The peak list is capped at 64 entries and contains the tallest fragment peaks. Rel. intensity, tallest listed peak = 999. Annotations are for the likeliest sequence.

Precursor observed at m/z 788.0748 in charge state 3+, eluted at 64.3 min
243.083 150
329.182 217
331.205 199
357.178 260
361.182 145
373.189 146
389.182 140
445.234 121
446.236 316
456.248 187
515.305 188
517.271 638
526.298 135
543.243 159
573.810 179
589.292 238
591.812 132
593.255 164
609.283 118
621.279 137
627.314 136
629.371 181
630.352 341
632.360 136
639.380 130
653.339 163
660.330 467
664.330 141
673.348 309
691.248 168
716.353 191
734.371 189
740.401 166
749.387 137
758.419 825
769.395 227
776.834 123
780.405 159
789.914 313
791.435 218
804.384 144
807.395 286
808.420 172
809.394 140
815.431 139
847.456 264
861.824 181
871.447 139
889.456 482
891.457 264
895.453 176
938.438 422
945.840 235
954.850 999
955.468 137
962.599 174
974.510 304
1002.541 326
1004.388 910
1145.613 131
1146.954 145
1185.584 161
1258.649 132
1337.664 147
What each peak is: 331.205 [y3] | 446.236 [y4] | 517.271 [y5] | 630.352 [y6] | 758.419 [y7] | 889.456 [y8] | 445.234 [y8++] | 1002.541 [y9] | 621.279 [b5] | 734.371 [b6] | 847.456 [b7] | 749.387 [y13-H2O++] | 716.353 [b6-H2O] | 357.178 [int. LAN(deam)G] | 373.189 [int. QLM]
Candidate sequences:
1. SLEYQLLQQEQLMQLAN(deam)GVR (0.98)
Modifications: deamidation on N17
Chemical formula: C102H168N28O34S
Mass error: +1.2 ppm
Stretches of unproven order: S1-Q5, Q8-Q11, G18-R20

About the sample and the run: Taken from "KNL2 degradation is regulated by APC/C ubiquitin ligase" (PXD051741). This sample is of Arabidopsis thaliana origin. Sample details: extract: IgG bead affinity purification, in-gel tryptic digest. Protease: trypsin. Instrument | maXis.